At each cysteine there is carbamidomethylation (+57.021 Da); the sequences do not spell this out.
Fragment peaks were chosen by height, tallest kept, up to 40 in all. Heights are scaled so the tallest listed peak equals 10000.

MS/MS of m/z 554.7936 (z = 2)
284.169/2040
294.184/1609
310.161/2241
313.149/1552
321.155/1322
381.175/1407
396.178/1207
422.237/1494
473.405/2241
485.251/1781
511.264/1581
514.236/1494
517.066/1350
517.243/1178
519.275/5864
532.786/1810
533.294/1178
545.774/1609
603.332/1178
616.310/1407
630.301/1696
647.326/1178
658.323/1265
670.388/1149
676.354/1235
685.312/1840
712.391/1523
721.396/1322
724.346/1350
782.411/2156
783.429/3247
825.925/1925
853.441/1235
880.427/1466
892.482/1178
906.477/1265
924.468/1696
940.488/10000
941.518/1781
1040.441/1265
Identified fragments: 294.184 is y2, 422.237 is y3, 782.411 is y6, 940.488 is y8, 519.275 is y9^2+, 517.243 is internal PASNF, 616.310 is internal PASNFV
Candidates:
- APASNFVQFK, 0.98
PTMs: none; Formula: C52H77N13O14; Error: +1.2 ppm; Intensity explained: 31%; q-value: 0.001; From protein: beta-N-acetylhexosaminidase (Fjoh_2039, A5FIA4); Location: 86-95; Species: Flavobacterium johnsoniae; Observed mass: 1107.573 Da

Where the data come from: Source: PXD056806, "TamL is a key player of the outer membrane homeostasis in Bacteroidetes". The sample material stems from Flavobacterium johnsoniae. The sample: medium: CYE medium. Proteins were digested with trypsin. Tandem mass spectra were obtained on timsTOF Pro.